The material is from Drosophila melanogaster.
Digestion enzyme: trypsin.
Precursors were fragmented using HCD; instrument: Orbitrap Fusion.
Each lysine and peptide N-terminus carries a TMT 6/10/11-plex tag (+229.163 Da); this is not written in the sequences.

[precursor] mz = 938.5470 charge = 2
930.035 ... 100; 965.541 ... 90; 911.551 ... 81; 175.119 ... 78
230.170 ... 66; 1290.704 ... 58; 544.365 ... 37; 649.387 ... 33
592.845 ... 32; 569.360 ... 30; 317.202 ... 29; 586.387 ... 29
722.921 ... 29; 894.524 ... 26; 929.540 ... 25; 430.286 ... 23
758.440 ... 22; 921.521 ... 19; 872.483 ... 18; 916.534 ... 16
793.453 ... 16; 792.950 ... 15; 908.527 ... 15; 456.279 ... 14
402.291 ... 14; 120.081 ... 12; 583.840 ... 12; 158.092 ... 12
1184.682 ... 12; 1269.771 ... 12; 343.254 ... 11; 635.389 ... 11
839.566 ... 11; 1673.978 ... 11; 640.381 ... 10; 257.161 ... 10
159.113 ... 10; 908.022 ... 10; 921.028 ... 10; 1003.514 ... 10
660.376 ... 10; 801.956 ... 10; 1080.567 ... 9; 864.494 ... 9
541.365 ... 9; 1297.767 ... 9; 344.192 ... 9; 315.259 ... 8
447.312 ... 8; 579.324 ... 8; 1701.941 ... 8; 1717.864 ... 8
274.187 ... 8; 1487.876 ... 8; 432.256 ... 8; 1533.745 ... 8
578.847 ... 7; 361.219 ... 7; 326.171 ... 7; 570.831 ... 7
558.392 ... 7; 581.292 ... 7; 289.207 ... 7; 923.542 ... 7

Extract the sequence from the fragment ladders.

A precursor at m/z 938.5470 with charge 2+ means a neutral mass of 1875.079 Da.

y series from the C-terminal end, starting value H2O + H+ (19.018):
y1 175.119: +156.101 = R
y2 274.187: +99.068 = V
y3 361.219: +87.032 = S
y4 432.256: +71.037 = A
y5 579.324: +147.068 = F
y7 793.453: +214.129 = a gap that could be L/I + T
y8 864.494: +71.041 = A
y9 965.541: +101.047 = T
y10 1080.567: +115.026 = D
y12 1290.704: +210.137 = a gap that could be L/I + P
From the last y ion to the whole peptide (MH+): 585.38 = an open gap

b ions read from the N-terminal end; the starting point is a proton (1.007):
b1 317.202: +316.195 = S with the terminal +229.16
b2 430.286: +113.084 = L/I
b3 586.387: +156.101 = R
b 911.551: +325.164 = an open gap
b 1184.682: +273.131 = a gap that could be S + W
b 1297.767: +113.085 = L/I

b 1184.682 plus y 793.453 differs from the neutral mass plus two protons by 101.04 = T

Sequence with mass gaps: SLR[gap 210.137]DTATLFASVR. L stands for leucine or isoleucine, which have the same mass.

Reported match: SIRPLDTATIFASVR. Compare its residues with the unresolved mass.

PL weighs 210.137, for the gap of 210.137.
Its calculated mass is 1875.078 Da, and the precursor gives 1875.079.

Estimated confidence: very high, 99%
Marked peaks: 120.081 imm(F), 158.092 y(1)-17, 175.119 y(1), 230.170 intact tag, 257.161 y(2)-17, 274.187 y(2), 289.207 a(1), 317.202 b(1), 326.171 int(PLD), 344.192 y(3)-17, 361.219 y(3), 402.291 a(2), 430.286 b(2), 432.256 y(4), 558.392 a(3), 569.360 b(3)-17, 579.324 y(5), 583.840 b(9)-18^2, 586.387 b(3), 592.845 b(9)^2, 640.381 b(10)-18^2, 649.387 b(10)^2, 722.921 b(11)^2, 758.440 b(12)^2, 792.950 b(13)-18^2, 793.453 y(7), 801.956 b(13)^2, 864.494 y(8), 894.524 b(6)-17, 911.551 b(6), 929.540 prec-18^2, 930.035 prec-17^2, 965.541 y(9), 1080.567 y(10), 1184.682 b(9), 1269.771 a(10), 1290.704 y(12), 1297.767 b(10)